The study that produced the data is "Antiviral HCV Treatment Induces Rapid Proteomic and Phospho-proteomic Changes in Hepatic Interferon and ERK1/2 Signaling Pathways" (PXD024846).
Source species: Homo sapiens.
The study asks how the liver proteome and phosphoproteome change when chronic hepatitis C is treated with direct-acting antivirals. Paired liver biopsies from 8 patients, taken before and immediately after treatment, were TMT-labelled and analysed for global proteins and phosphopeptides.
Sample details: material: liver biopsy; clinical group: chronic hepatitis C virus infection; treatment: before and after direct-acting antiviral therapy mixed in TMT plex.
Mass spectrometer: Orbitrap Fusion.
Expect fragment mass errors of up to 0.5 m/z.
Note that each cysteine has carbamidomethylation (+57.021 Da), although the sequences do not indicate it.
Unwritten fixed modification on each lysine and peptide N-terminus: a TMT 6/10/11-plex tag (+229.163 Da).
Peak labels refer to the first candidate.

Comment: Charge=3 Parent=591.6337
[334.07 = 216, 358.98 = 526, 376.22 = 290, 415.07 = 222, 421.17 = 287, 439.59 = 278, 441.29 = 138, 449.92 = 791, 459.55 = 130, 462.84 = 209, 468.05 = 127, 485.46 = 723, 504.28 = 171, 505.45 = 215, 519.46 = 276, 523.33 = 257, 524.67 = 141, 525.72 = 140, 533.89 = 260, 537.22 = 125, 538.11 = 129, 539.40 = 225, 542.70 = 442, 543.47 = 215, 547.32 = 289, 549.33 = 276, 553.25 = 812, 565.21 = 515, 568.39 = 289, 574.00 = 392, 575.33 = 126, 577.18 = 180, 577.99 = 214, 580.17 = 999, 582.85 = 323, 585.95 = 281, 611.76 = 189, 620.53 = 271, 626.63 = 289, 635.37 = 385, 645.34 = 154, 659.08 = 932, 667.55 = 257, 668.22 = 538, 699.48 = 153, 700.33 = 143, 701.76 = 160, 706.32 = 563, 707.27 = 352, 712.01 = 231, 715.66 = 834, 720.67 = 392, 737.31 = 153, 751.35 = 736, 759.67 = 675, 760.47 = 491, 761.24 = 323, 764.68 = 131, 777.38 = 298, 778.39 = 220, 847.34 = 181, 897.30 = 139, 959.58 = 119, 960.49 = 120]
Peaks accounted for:
358.98 y3 or b1
449.92 b6-H3PO4++
485.46 b7-H3PO4++
533.89 b8-H3PO4++ or b7++
577.18 b9-H3PO4++
582.85 b8++
659.08 b10-H3PO4++ or y12-H3PO4++
706.32 y6
777.38 y7
Hits:
* ESNRLS[+79.9663]APSYLAR [0.90]
* ES[+79.9663]NRLSAPSYLAR [0.10]
Modifications: phosphorylation on S6
Molecular formula: C70[13C]4H123N21[15N]O26P
Error: -1.6 ppm
Bonds covered: 3 of 12
Source protein: Protein salvador homolog 1 (SAV1, Q9H4B6)
Location: 89-101
Organism: Homo sapiens